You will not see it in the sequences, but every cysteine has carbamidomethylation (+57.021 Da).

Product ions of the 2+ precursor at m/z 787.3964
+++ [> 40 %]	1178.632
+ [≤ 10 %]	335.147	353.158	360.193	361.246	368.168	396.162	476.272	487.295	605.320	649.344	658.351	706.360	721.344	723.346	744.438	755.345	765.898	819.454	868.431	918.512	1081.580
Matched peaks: int PYV (360.193); y3 (361.246); a3 (368.168); b3 (396.162); y4 (476.272); y5 (605.320); y11-H2O++ (649.344); y11++ (658.351); y6 (706.360); b6 (755.345); y7 (819.454); b7 (868.431); y8 (918.512); y9 (1081.580); y10 (1178.632)
Leading candidate: (carb)-SQHPYVLTEDTLK (fairly high)
PTMs: carbamylation on the N-terminus | Theoretical neutral mass: 1572.7784 Da | Precursor mass error: -0.1 ppm | Matched intensity: 85% | Backbone bonds with an ion: 9 of 12 | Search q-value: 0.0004 | Taxon: Homo sapiens | Measured neutral mass: 1572.778 Da | Order not shown by the fragments: S1-Q2, T11-K13

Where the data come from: The sample analysed here came from Homo sapiens. Decellularized tissue sections; ECM enriched, solubilized in 8 M urea, reduced, alkylated, Lys-C and trypsin digested; label-free nanoUPLC-MS/MS (Orbitrap), Mascot search. Recorded for this sample: clinical group: ovarian cancer metastasis; extract: ECM enrichment, urea solubilization, trypsin digest. Peptides were produced with trypsin as the protease. Instrument = Q Exactive.